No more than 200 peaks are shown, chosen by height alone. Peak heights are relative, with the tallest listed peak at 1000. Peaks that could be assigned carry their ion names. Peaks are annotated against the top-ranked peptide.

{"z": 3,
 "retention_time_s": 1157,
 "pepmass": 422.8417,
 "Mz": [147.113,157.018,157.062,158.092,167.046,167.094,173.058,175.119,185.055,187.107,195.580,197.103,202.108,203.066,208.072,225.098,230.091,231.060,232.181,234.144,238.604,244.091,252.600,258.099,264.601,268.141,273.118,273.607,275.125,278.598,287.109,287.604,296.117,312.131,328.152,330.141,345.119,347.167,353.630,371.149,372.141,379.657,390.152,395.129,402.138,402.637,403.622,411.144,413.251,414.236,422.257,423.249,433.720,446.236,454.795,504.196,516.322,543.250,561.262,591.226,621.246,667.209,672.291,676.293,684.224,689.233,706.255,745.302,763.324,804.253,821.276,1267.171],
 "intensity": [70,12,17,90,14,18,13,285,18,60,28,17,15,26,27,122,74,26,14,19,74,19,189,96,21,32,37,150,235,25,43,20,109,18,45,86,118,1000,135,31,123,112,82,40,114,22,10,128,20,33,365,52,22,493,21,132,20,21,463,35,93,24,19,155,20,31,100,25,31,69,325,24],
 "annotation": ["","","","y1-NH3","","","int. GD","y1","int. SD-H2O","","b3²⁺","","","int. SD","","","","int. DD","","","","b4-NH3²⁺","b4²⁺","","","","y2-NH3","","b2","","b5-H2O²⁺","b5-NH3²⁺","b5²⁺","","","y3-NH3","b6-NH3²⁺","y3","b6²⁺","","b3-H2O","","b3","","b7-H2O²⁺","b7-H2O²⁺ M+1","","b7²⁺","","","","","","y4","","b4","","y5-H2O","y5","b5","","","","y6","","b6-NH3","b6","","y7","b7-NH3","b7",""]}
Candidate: HHDNSDDVGDR (confidence 99%)
Modified residues: none
Calculated mass: 1265.5021 Da
Error: +0.9 ppm
Bond coverage: 8 of 10
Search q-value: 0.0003
Measured neutral mass: 1265.503 Da
Order not fixed by the main ion series: G9-D10

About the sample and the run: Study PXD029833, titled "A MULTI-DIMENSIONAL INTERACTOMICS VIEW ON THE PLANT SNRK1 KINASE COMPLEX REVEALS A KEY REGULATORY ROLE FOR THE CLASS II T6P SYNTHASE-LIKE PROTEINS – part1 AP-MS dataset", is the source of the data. The sample derives from Arabidopsis thaliana. GSrhino tag affinity purification on IgG magnetic beads from total protein extracts (some with DSP cross-linking or digitonin, or TAP), on-bead or in-solution Trypsin/Lys-C digestion, label-free LC-MS/MS on LTQ Orbitrap Velos or Q Exactive. Proteolysis: trypsin.